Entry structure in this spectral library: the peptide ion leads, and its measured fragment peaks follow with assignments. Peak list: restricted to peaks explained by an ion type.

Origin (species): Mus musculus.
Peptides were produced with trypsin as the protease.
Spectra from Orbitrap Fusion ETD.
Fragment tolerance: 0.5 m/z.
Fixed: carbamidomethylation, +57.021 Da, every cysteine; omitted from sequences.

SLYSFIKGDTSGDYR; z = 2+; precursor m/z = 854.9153
338.1 : 60 y2+; 493.2 : 40 y4-NH3+; 698.3 : 38 y6+; 755.0 : 100 y13++; 870.3 : 83 y8+; 871.3 : 26 y8+ iso1; 896.6 : 26 b8+; 998.4 : 84 y9+; 999.4 : 31 y9+ iso1; 1011.6 : 33 b9+;
1111.5 : 28 y10+; 1371.6 : 90 b13+; 1372.6 : 41 b13+ iso1
Estimated confidence: firm, 99%

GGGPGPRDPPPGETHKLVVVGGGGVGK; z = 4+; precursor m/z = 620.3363
474.2 : 13 y6+; 531.2 : 46 y7+; 532.2 : 18 y7+ iso1; 595.9 : 100 y19+++; 630.3 : 17 y8+; 650.3 : 36 b20+++; 694.3 : 66 b8+; 695.4 : 33 b8+ iso1; 729.4 : 15 y9+; 791.4 : 16 b9+;
795.7 : 30 y17++; 875.7 : 9 b18++; 925.3 : 14 b19++
Estimated confidence: firm, 99%